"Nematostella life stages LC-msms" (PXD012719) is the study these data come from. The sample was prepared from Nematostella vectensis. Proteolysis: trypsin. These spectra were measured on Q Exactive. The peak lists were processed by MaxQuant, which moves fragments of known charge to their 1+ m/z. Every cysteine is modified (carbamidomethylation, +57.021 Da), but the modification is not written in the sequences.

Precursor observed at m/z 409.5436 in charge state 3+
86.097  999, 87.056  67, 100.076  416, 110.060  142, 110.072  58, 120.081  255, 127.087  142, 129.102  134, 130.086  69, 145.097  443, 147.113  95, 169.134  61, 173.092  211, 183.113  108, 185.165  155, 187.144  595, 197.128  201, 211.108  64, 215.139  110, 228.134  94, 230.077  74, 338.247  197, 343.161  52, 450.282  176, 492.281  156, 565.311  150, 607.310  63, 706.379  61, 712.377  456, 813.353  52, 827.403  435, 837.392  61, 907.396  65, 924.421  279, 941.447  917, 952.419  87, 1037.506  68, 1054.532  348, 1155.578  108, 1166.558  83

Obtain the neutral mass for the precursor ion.
1225.609 Da. Working: subtract the proton mass 1.00728 from the m/z, then multiply by 3.

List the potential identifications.
ATLNDFDRFK
Chance of being right: 99%

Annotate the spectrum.
147.113 = y1 | 450.282 = y3 | 565.311 = y4 | 712.377 = y5 | 827.403 = y6 | 941.447 = y7 | 1054.532 = y8 | 1155.578 = y9 | 173.092 = b2 | 129.102 = y1-H2O | 130.086 = y1-NH3 | 924.421 = y7-NH3 | 1037.506 = y8-NH3 | 145.097 = a2 | 187.144 = int(TL-CO) | 197.128 = int(TL-H2O) | 215.139 = int(TL) | 228.134 = int(LN) | 230.077 = int(ND) | 343.161 = int(LND) | 86.097 = imm(L/I) | 87.056 = imm(N) | 120.081 = imm(F)

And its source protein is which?
Large ribosomal subunit protein eL14 (NEMVEDRAFT_v1g244001, A7SAM6), residues 102 to 111.

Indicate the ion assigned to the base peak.
m/z 86.097 is labelled imm(L/I), which refers to the immonium ion of leucine or isoleucine.